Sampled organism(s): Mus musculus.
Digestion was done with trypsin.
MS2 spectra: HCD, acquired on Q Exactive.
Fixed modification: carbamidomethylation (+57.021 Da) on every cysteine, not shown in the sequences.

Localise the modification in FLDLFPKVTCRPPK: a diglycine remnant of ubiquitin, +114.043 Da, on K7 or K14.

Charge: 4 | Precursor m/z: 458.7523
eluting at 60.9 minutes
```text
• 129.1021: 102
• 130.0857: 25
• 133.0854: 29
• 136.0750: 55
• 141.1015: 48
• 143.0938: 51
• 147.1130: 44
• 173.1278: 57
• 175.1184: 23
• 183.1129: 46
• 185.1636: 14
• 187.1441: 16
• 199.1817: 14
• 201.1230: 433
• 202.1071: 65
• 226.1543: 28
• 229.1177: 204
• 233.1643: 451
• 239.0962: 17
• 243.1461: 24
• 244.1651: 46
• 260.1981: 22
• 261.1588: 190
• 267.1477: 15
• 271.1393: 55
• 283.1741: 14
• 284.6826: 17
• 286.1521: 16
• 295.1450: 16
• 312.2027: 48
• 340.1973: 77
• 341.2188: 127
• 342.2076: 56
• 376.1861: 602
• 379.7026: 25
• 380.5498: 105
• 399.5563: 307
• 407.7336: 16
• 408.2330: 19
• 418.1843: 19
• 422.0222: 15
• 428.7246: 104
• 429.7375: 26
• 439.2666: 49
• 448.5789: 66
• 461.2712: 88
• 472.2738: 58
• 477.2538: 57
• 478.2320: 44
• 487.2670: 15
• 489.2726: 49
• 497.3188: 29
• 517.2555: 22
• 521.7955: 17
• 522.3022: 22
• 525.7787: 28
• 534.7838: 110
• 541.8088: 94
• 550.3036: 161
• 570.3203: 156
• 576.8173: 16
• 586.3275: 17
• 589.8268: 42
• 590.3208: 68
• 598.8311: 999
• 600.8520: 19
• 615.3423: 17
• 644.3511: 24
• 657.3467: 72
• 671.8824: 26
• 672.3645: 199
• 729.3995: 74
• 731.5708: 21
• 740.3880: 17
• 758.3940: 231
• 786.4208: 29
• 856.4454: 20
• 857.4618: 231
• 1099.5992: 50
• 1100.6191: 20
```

So it is K7: FLDLFPK[+114.0429]VTCRPPK. K7, not K14, is consistent with y3 at 341.2188, y6 at 758.3940 and y7 at 857.4618.

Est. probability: 99%
Assigned peaks: 129.10 -> y1-H2O, 130.09 -> y1-NH3, 147.11 -> y1, 173.13 -> int VT-CO, 183.11 -> int VT-H2O, 201.12 -> int VT, 226.15 -> y2-H2O, 229.12 -> int LD, 233.16 -> a2, 243.15 -> b2-H2O, 244.17 -> y2, 261.16 -> b2, 312.20 -> int PK[+114.0429]-CO, 340.20 -> int PK[+114.0429], 341.22 -> y3, 376.19 -> b3, 379.70 -> y6++, 399.56 -> y9+++, 418.18 -> int TCR, 439.27 -> int PK[+114.0429]V, 448.58 -> y10+++, 461.27 -> a4, 487.27 -> int FPK[+114.0429], 489.27 -> b4, 497.32 -> y4, 517.26 -> int VTCR, 550.30 -> y8++, 589.83 -> y9-H2O++, 590.32 -> y9-NH3++, 598.83 -> y9++, 657.35 -> y5, 672.36 -> y10++, 740.39 -> y6-H2O, 758.39 -> y6, 786.42 -> y12++, 856.45 -> int PK[+114.0429]VTCR, 857.46 -> y7, 1099.60 -> y8